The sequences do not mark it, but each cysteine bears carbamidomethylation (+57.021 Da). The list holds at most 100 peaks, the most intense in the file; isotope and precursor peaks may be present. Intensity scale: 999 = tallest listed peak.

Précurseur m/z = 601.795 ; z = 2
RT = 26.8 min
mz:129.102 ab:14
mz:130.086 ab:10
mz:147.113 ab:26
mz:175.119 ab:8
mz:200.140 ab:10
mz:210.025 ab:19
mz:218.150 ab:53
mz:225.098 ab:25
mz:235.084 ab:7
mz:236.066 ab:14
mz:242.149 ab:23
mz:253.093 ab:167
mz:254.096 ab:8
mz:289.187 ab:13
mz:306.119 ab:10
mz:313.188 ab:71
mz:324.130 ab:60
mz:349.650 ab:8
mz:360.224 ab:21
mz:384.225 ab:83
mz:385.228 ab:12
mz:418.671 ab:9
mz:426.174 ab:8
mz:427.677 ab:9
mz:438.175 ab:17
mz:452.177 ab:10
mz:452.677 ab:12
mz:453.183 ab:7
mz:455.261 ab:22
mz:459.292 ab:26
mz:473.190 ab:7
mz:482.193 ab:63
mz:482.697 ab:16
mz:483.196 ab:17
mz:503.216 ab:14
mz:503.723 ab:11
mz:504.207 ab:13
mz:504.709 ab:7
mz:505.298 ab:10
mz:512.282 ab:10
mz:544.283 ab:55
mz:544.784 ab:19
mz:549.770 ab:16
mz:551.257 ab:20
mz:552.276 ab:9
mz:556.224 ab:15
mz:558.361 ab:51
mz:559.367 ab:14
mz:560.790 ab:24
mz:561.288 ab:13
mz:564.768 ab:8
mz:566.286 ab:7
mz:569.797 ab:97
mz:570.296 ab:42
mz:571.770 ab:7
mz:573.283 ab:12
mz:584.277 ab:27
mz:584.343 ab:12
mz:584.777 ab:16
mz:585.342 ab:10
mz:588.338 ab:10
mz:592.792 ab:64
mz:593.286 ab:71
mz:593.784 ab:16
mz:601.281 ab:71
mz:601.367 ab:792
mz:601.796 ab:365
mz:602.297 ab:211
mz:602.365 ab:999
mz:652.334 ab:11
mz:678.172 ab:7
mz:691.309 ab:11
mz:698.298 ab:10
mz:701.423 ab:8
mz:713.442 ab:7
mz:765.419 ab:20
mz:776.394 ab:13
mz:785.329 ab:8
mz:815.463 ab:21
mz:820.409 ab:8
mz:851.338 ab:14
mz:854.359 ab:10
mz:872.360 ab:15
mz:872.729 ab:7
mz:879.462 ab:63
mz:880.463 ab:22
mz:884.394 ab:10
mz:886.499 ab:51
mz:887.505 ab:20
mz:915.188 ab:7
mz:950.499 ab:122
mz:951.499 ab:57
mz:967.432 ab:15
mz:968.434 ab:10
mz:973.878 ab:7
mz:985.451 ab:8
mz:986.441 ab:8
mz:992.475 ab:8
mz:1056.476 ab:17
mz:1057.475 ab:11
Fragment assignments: y1-H2O at 129.102; y1-NH3 at 130.086; y1 at 147.113; y2-H2O at 200.140; y2 at 218.150; a2 at 225.098; b2-H2O at 235.084; b2 at 253.093; b2 13C at 254.096; b3-H2O at 306.119; b3 at 324.130; b6 2+ at 349.650; b8-H2O 2+ at 427.677; b4 at 438.175; y5 at 505.298; y10-CH4SO 2+ at 512.282; y10 2+ at 544.283; y10 2+ 13C at 544.784; b5 at 551.257; prec-CH4SO 2+ at 569.797; prec-CH4SO 2+ 13C at 570.296; y6-CH4SO at 588.338; prec-H2O 2+ at 592.792; prec-NH3 2+ at 593.286; prec-NH3 2+ 13C at 593.784; prec 2+ at 601.796; prec 2+ 13C at 602.297; y6 at 652.334; b6 at 698.298; y7-CH4SO at 701.423; y7 at 765.419; b7 at 785.329; y8-CH4SO at 815.463; b8 at 872.360; y8 at 879.462; y8 13C at 880.463; y9-CH4SO at 886.499; y9-CH4SO 13C at 887.505; y9 at 950.499; y9 13C at 951.499; b9-H2O at 967.432; b9-H2O 13C at 968.434; b9 at 985.451; b10-CH4SO at 992.475; b10 at 1056.476; b10 13C at 1057.475
Match: DHANLM[Oxidation]SSIAK (confidence 0.99)
Formula: C49H83N15O18S | Monoisotopic mass: 1201.5761 Da | Matched intensity: 41% | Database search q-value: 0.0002 | Neutral mass: 1201.575 Da | Order not shown by the fragments: none

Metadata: The sample comes from Dehalococcoides mccartyi CBDB1. Conditions of this sample: strain: CBDB1; material: cells; medium: carbonate-buffered synthetic medium with acetate, hydrogen and 1,2,3-trichlorobenzene. Digestion was done with trypsin.